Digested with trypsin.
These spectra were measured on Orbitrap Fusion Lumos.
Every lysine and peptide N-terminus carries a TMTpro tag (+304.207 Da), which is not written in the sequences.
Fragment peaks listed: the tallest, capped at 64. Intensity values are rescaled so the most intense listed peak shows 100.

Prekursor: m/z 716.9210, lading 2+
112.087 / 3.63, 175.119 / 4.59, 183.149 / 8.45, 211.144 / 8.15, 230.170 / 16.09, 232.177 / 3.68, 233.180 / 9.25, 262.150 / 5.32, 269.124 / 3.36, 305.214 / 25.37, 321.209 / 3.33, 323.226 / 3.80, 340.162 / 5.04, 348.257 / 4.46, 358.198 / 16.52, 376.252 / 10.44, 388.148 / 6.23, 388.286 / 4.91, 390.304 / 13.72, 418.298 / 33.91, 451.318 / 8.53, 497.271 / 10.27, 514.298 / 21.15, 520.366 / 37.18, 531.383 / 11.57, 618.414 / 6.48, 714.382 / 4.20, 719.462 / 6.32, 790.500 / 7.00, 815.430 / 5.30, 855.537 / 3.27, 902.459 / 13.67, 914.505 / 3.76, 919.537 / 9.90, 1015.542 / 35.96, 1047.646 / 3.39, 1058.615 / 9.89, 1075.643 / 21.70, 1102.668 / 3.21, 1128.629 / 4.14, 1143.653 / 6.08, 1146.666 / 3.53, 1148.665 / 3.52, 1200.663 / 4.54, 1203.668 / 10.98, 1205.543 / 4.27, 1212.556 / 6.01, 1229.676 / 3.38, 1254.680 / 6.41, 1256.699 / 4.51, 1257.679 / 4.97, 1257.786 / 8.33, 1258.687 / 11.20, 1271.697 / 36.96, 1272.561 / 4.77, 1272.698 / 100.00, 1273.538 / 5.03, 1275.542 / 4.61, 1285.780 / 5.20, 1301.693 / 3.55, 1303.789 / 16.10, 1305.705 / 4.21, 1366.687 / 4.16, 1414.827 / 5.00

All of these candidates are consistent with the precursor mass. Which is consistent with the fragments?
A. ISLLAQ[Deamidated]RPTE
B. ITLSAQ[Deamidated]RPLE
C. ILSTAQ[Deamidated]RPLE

The answer is C, ILSTAQ[Deamidated]RPLE. Matching b and y ions: 5 for A, 11 for B and 14 for C.

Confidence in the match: 0.99
Annotated peaks: 112.087 = immonium R-NH3, 305.214 = intact tag, 358.198 = y(3), 390.304 = a(1), 418.298 = b(1), 497.271 = y(4)-NH3, 514.298 = y(4), 531.383 = b(2), 618.414 = b(3), 714.382 = y(6), 719.462 = b(4), 790.500 = b(5), 815.430 = y(7), 902.459 = y(8), 919.537 = b(6), 1015.542 = y(9), 1047.646 = a(7), 1058.615 = b(7)-NH3, 1075.643 = b(7), 1257.786 = a(9), 1285.780 = b(9)